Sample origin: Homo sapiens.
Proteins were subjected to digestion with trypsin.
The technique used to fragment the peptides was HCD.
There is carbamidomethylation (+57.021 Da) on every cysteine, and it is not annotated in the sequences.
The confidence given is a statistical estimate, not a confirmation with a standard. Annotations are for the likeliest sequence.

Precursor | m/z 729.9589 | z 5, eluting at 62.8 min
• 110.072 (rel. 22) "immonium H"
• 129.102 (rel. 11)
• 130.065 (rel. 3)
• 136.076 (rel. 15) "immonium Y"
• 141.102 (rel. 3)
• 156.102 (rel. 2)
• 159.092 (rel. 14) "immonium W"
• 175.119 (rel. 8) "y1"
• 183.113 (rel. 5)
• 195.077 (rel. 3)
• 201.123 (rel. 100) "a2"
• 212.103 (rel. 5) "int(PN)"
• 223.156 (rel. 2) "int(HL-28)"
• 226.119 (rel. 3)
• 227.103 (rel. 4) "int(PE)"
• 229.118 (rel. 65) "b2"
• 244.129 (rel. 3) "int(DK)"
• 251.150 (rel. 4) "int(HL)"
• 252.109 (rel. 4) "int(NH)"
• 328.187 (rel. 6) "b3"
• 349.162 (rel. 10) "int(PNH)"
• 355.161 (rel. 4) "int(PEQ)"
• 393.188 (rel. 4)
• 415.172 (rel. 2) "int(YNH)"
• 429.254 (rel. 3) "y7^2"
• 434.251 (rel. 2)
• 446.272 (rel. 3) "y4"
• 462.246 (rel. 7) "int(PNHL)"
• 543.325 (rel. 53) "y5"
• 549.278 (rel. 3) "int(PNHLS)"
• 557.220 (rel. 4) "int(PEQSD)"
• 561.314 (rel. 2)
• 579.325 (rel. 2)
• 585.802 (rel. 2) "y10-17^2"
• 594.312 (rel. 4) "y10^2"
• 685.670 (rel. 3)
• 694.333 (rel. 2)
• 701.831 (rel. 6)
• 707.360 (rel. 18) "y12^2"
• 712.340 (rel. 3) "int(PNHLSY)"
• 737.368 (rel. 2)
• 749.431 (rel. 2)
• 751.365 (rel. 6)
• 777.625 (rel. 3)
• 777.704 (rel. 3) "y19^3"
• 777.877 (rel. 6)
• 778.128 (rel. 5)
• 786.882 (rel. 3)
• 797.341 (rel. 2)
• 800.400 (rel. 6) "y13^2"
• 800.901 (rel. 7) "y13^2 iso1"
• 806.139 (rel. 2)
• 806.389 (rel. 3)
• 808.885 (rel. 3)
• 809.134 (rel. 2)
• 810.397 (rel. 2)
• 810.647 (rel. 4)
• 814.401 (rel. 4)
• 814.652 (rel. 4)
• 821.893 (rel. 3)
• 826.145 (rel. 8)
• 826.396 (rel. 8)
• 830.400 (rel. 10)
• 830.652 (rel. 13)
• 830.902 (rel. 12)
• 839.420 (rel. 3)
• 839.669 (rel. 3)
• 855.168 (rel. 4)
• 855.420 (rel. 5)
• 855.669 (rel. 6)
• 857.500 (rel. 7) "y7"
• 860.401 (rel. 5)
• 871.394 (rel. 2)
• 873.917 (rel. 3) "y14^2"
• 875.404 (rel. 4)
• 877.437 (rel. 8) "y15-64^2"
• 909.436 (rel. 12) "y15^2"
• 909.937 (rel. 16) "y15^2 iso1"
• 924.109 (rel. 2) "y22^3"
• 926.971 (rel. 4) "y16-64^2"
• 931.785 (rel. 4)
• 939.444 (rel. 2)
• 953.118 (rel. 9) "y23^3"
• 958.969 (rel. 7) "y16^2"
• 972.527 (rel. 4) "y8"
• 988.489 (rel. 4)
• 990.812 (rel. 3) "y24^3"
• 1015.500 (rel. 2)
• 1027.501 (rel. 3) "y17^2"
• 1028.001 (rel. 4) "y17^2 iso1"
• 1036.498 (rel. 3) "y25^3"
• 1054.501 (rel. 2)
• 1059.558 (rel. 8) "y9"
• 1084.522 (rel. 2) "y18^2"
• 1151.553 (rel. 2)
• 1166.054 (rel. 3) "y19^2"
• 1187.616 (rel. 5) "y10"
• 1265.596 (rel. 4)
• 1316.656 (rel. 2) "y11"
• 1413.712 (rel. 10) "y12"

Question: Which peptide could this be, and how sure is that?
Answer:
1. DLVPNHLSYYLYNHVAM[+15.9949]WPEQSDKWPTAVR (prob. 99%)

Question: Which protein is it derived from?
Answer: Leucine--tRNA ligase, cytoplasmic (LARS1, Q9P2J5), residues 676 to 705.

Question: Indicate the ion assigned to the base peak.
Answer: That peak, m/z 201.123, is a2: the first 2 residues (DL), charge 1+, minus CO.

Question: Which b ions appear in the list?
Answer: b2 and b3.

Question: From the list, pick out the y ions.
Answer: y1, y4, y5, y7, y8, y9, y10, y11, y12, y13, y14, y15, y16, y17, y18, y19, y22, y23, y24 and y25.